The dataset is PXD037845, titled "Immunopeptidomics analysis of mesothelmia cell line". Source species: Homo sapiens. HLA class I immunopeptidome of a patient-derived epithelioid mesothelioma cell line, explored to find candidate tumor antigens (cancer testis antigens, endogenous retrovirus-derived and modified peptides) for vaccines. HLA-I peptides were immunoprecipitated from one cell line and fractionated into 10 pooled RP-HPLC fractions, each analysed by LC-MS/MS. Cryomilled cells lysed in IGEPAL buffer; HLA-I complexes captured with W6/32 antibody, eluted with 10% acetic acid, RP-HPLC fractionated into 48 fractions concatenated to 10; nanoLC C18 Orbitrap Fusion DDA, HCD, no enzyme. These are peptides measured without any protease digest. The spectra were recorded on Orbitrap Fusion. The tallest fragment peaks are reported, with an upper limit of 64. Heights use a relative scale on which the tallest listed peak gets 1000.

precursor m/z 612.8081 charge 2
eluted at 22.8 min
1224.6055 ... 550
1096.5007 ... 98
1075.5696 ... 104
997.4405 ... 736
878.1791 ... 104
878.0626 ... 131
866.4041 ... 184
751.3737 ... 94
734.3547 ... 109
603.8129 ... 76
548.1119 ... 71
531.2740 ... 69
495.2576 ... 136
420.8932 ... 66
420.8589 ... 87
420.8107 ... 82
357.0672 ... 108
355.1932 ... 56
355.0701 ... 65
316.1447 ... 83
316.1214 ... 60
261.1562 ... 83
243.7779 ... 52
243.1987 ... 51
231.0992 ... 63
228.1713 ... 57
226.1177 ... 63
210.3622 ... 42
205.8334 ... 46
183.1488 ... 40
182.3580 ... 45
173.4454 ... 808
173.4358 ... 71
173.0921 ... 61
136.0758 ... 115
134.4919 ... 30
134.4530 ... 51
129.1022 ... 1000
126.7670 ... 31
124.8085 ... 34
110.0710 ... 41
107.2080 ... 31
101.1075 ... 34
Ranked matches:
  KVMDQQSFNK, probability 99%
Molecular formula: C52H85N15O17S; Precursor error: +3.9 ppm; Intensity explained: 50%; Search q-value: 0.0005; From protein: Piezo-type mechanosensitive ion channel component 2 (PIEZO2, Q9H5I5); Protein positions: 2462-2471; Species: Homo sapiens; Observed mass: 1223.602 Da; Residues whose order the peaks leave open: K1-V2, S7-F8, N9-K10
Peaks accounted for:
1224.6055 ... 550 "precursor"
1096.5007 ... 98 "?"
1075.5696 ... 104 "?"
997.4405 ... 736 "y8"
878.1791 ... 104 "?"
878.0626 ... 131 "?"
866.4041 ... 184 "y7"
751.3737 ... 94 "y6"
734.3547 ... 109 "y6-NH3"
603.8129 ... 76 "?"
548.1119 ... 71 "?"
531.2740 ... 69 "?"
495.2576 ... 136 "y4"
420.8932 ... 66 "?"
420.8589 ... 87 "?"
420.8107 ... 82 "?"
357.0672 ... 108 "?"
355.1932 ... 56 "?"
355.0701 ... 65 "?"
316.1447 ... 83 "?"
316.1214 ... 60 "?"
261.1562 ... 83 "y2"
243.7779 ... 52 "?"
243.1987 ... 51 "?"
231.0992 ... 63 "?"
228.1713 ... 57 "b2"
226.1177 ... 63 "?"
210.3622 ... 42 "?"
205.8334 ... 46 "?"
183.1488 ... 40 "?"
182.3580 ... 45 "?"
173.4454 ... 808 "?"
173.4358 ... 71 "?"
173.0921 ... 61 "?"
136.0758 ... 115 "?"
134.4919 ... 30 "?"
134.4530 ... 51 "?"
129.1022 ... 1000 "y1-H2O"
126.7670 ... 31 "?"
124.8085 ... 34 "?"
110.0710 ... 41 "?"
107.2080 ... 31 "?"
101.1075 ... 34 "a1"